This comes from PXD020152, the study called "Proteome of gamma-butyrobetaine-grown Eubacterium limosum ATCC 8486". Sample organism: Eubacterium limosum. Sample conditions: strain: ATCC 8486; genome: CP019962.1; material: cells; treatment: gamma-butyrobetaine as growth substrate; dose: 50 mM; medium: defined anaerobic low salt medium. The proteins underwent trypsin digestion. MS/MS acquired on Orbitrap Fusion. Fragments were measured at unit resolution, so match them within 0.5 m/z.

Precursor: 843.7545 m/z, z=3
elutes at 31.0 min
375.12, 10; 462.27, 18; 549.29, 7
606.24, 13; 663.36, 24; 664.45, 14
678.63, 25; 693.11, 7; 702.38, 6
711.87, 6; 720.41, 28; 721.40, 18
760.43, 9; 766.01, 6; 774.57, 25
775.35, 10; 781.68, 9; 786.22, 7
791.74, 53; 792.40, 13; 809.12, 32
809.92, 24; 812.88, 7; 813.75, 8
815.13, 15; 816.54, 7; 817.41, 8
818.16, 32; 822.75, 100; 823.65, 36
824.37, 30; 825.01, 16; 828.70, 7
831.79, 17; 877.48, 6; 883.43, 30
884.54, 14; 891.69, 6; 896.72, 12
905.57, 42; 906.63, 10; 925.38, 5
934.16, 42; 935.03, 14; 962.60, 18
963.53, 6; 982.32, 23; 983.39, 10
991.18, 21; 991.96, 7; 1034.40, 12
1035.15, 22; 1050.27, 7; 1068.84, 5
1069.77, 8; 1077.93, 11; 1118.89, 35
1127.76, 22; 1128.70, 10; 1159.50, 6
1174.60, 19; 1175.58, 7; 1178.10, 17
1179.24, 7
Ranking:
#1 IVAYC[Carbamidomethyl]TEHSIPLYVYGGGSSVTR (0.99)
Modified residues: carbamidomethylation on C5; Calculated monoisotopic mass: 2528.2370 Da; Error: +1.9 ppm; Explained intensity: 39%; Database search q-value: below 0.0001; Order not shown by the fragments: I1-I10, P11-L12
Matched peaks:
  375.12 y3
  462.27 y4
  549.29 y5
  606.24 y6
  663.36 y7
  720.41 y8
  883.43 y9
  678.63 y13^2+
  1174.60 b10
  693.11 b12^2+
  774.57 b13^2+
  905.57 b15^2+
  934.16 b16^2+
  962.60 b17^2+
  991.18 b18^2+
  1034.40 b19^2+
  1077.93 b20^2+
  1127.76 b21^2+
  1178.10 b22^2+
  702.38 y8-H2O
  815.13 b14-H2O^2+
  884.54 y9 isotope
  1175.58 b10 isotope